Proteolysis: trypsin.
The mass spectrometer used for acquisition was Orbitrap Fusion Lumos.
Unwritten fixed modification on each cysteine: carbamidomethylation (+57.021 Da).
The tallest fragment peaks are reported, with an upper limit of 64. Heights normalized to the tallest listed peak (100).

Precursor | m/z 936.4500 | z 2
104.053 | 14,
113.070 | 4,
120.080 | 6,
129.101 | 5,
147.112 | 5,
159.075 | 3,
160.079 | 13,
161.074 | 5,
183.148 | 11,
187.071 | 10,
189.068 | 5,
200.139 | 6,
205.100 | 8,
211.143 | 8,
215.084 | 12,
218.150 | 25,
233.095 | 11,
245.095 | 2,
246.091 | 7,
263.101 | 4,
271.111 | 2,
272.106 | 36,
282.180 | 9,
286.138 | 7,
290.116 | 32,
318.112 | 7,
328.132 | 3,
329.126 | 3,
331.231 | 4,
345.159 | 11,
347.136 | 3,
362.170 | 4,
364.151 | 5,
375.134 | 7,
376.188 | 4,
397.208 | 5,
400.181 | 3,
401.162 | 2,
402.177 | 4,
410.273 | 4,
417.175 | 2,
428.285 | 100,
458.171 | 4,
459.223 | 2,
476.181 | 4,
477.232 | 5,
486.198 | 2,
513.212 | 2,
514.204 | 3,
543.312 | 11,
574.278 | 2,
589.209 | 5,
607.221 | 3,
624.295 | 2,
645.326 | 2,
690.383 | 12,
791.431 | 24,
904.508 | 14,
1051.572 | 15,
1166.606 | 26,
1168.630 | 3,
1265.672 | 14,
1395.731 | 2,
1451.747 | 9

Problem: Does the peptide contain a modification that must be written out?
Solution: No, none.

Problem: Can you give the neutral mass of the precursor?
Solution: 1870.885 Da, found by subtracting 1.00728 from the m/z and multiplying the difference by 2.

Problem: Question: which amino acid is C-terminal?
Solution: K, that is, lysine.

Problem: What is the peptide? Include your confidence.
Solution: MTGMGEVDFLTFDPIAK - 0.99

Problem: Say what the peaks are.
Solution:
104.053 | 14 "imm(M)",
113.070 | 4 "?",
120.080 | 6 "imm(F)",
129.101 | 5 "y1-H2O+",
147.112 | 5 "y1+",
159.075 | 3 "internal TG",
160.079 | 13 "?",
161.074 | 5 "internal GM-CO",
183.148 | 11 "internal PI-CO",
187.071 | 10 "internal GE",
189.068 | 5 "internal GM",
200.139 | 6 "y2-H2O+",
205.100 | 8 "a2+",
211.143 | 8 "internal PI",
215.084 | 12 "b2-H2O+",
218.150 | 25 "y2+",
233.095 | 11 "b2+",
245.095 | 2 "?",
246.091 | 7 "internal GMG",
263.101 | 4 "internal DF",
271.111 | 2 "?",
272.106 | 36 "b3-H2O+",
282.180 | 9 "internal PIA",
286.138 | 7 "internal GEV",
290.116 | 32 "b3+",
318.112 | 7 "internal MGE",
328.132 | 3 "?",
329.126 | 3 "?",
331.231 | 4 "y3+",
345.159 | 11 "?",
347.136 | 3 "internal TGMG",
362.170 | 4 "internal VDF",
364.151 | 5 "internal TFD",
375.134 | 7 "internal GMGE",
376.188 | 4 "internal DFL",
397.208 | 5 "internal DPIA",
400.181 | 3 "?",
401.162 | 2 "?",
402.177 | 4 "?",
410.273 | 4 "y4-H2O+",
417.175 | 2 "?",
428.285 | 100 "y4+",
458.171 | 4 "?",
459.223 | 2 "?",
476.181 | 4 "?",
477.232 | 5 "internal DFLT",
486.198 | 2 "?",
513.212 | 2 "?",
514.204 | 3 "?",
543.312 | 11 "y5+",
574.278 | 2 "?",
589.209 | 5 "b6-H2O+",
607.221 | 3 "b6+",
624.295 | 2 "?",
645.326 | 2 "?",
690.383 | 12 "y6+",
791.431 | 24 "y7+",
904.508 | 14 "y8+",
1051.572 | 15 "y9+",
1166.606 | 26 "y10+",
1168.630 | 3 "?",
1265.672 | 14 "y11+",
1395.731 | 2 "?",
1451.747 | 9 "y13+"

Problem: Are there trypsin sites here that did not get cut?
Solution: No site was missed.

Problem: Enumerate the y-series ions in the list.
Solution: y1, y2, y3, y4, y5, y6, y7, y8, y9, y10, y11 and y13.

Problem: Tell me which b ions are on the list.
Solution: b2, b3 and b6.